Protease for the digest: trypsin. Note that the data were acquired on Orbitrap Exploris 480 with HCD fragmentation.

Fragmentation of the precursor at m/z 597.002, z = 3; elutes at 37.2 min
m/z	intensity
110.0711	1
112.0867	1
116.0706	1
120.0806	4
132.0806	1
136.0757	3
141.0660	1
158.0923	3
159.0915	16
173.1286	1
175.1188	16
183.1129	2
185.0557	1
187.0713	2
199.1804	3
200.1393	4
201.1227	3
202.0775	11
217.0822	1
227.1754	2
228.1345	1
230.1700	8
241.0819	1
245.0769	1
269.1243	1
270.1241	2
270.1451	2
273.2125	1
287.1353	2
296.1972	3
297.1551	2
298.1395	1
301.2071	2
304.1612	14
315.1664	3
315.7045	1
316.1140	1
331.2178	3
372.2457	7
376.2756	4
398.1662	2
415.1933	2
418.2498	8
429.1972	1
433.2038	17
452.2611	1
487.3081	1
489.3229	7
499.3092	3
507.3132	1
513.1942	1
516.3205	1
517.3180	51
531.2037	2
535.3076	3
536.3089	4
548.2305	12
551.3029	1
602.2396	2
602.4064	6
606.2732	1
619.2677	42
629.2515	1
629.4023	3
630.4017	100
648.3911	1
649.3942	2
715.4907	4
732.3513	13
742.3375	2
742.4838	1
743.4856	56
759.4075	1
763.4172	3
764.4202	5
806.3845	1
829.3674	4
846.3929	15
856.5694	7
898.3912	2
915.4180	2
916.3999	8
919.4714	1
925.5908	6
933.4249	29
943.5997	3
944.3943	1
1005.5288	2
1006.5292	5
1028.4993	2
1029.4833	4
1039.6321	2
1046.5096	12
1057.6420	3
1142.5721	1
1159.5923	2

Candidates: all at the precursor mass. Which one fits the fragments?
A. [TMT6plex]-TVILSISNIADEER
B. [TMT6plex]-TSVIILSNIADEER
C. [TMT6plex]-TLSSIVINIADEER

Candidate B: [TMT6plex]-TSVIILSNIADEER.

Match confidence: high
Assigned peaks: imm. R-NH3 (112.09), y1-NH3 (158.09), int LS-CO (173.13), y1 (175.12), int LS-H2O (183.11), int AD (187.07), int II-CO (199.18), int NI-CO (200.14), int LS (201.12), int DE-CO (217.08), int II (227.18), int NI (228.13), cleaved tag (230.17), int DE (245.08), y2-NH3 (287.14), int LSN-H2O (297.16), y2 (304.16), int LSN (315.17), int ADE (316.11), b1 (331.22), y3-H2O (415.19), b2 (418.25), int IADE (429.20), y3 (433.20), a3 (489.32), b3-H2O (499.31), b3 (517.32), y4-NH3 (531.20), y4 (548.23), y5-NH3 (602.24), a4 (602.41), y5 (619.27), b4 (630.40), a5 (715.49), y6 (732.35), b5 (743.49), y7-NH3 (829.37), y7 (846.39), b6 (856.57), y8-H2O (915.42), y8-NH3 (916.40), b7-H2O (925.59), y8 (933.42), b7 (943.60), y9-H2O (1028.50), y9-NH3 (1029.48), b8-H2O (1039.63), y9 (1046.51), b8 (1057.64), y10-NH3 (1142.57), y10 (1159.59)